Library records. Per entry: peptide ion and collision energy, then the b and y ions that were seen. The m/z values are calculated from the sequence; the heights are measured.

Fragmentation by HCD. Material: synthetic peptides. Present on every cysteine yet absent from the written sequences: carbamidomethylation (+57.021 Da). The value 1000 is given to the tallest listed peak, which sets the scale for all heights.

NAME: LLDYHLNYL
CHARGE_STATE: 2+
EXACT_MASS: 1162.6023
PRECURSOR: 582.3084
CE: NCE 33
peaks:
132.102; 530 y1 / 227.175; 530 b2 / 295.165; 480 y2 / 342.202; 180 b3 /
435.229; 70 b7 2+ / 522.292; 60 y4 / 642.325; 1000 b5 / 659.351; 350 y5 /
755.409; 430 b6 / 822.414; 200 y6 / 869.452; 790 b7 / 937.441; 760 y7 /
1032.515; 340 b8 / 1050.526; 400 y8

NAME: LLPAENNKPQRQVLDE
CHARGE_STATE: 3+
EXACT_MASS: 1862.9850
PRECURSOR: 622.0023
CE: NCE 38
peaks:
148.060; 300 y1 / 227.175; 320 b2 / 263.087; 410 y2 / 376.171; 60 y3 /
475.240; 20 y4 / 492.759; 60 y8 2+ / 556.807; 30 y9 2+ / 603.298; 10 y5 /
613.828; 20 y10 2+ / 631.354; 40 b11 2+ / 670.849; 70 y11 2+ / 735.371; 120 y12 2+ /
759.400; 80 y6 / 770.889; 240 y13 2+ / 819.416; 230 y14 2+ / 887.458; 60 y7 /
984.511; 1000 y8 / 1112.606; 80 y9 / 1226.649; 60 y10 / 1340.692; 50 y11 /
1469.734; 20 y12 / 1540.771; 20 y13

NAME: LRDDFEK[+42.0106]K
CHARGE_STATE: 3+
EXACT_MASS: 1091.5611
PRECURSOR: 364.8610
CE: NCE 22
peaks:
147.113; 100 y1 / 193.113; 10 b3 2+ / 223.634; 20 y3 2+ / 250.627; 210 b4 2+ /
270.192; 50 b2 / 297.168; 90 y4 2+ / 317.218; 540 y2 / 324.161; 20 b5 2+ /
385.219; 60 b3 / 388.682; 10 b6 2+ / 446.261; 550 y3 / 490.246; 240 y7 2+ /
500.246; 1000 b4 / 593.329; 100 y4 / 647.315; 260 b5

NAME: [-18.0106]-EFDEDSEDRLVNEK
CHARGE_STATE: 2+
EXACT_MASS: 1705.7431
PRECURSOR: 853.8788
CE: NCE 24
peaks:
147.113; 460 y1 / 259.108; 70 b2 / 276.155; 350 y2 / 374.135; 160 b3 /
390.198; 830 y3 / 437.243; 50 y7 2+ / 489.267; 180 y4 / 501.764; 20 y8 2+ /
503.177; 100 b4 / 545.280; 1000 y9 2+ / 553.207; 40 b9 2+ / 602.351; 80 y5 /
602.794; 260 y10 2+ / 609.749; 20 b10 2+ / 618.204; 130 b5 / 667.315; 680 y11 2+ /
705.236; 80 b6 / 724.829; 90 y12 2+ / 758.452; 360 y6 / 780.826; 80 b13 2+ /
834.279; 10 b7 / 873.479; 160 y7 / 949.306; 20 b8 / 1002.521; 40 y8 /
1089.553; 100 y9 / 1105.407; 110 b9 / 1204.580; 60 y10 / 1218.491; 140 b10 /
1317.559; 430 b11 / 1431.602; 200 b12 / 1560.645; 190 b13

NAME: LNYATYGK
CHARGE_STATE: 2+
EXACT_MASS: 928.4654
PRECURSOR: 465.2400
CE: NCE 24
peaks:
147.113; 30 y1 / 204.134; 110 y2 / 228.134; 620 b2 / 351.676; 40 y6 2+ /
367.198; 130 y3 / 391.198; 70 b3 / 408.698; 20 y7 2+ / 468.245; 390 y4 /
539.282; 380 y5 / 702.346; 1000 y6 / 816.389; 450 y7

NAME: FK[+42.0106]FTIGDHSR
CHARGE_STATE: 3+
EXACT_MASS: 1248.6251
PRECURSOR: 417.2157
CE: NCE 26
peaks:
175.119; 40 y1 / 200.109; 130 y3 2+ / 257.622; 50 y4 2+ / 262.151; 130 y2 /
286.133; 190 y5 2+ / 318.181; 500 b2 / 342.675; 350 y6 2+ / 393.199; 320 y7 2+ /
399.210; 350 y3 / 465.250; 90 b3 / 466.733; 660 y8 2+ / 514.237; 130 y4 /
551.786; 290 y9 2+ / 566.297; 120 b4 / 571.258; 1000 y5 / 684.342; 510 y6 /
785.390; 320 y7 / 932.458; 50 y8